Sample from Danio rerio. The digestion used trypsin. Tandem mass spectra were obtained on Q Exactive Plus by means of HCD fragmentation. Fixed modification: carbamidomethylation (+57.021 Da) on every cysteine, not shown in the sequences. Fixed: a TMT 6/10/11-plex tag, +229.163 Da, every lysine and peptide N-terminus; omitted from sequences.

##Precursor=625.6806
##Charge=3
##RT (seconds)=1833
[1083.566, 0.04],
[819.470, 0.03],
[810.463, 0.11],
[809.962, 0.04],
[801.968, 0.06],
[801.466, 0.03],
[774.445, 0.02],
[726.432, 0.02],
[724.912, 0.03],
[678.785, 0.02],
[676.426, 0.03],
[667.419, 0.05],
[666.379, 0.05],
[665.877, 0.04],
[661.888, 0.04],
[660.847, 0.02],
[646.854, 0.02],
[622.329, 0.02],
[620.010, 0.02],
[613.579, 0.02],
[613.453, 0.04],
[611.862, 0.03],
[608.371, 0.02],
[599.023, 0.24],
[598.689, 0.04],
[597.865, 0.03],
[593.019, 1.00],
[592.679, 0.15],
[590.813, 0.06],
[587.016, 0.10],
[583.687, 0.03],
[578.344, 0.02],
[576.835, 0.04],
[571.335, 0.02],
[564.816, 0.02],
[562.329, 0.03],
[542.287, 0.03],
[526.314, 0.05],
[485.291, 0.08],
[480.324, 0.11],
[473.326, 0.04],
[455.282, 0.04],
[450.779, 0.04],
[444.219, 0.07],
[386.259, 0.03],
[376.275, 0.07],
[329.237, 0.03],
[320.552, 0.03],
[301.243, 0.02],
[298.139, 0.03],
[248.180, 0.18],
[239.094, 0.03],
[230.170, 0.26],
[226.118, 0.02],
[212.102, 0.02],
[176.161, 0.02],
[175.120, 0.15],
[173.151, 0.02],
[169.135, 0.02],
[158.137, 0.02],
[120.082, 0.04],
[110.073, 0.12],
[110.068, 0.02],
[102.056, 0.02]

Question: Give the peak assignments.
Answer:
y1 175.120
y4 444.219
y7++ 526.314
y8++ 576.835
y10++ 661.888
b1 329.237
b2 386.259
y12-H3PO4++ 724.912
b3-H3PO4 455.282
b6-H3PO4 726.432
b9-H3PO4++ 667.419
b12-H3PO4++ 801.968
a1 301.243
precursor-H3PO4+++ 593.019
immonium H 110.073
tag ion 230.170

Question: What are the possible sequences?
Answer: VGS[Phospho]AVTHLKPGDR (prob. 0.99)

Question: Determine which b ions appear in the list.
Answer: b1 and b2.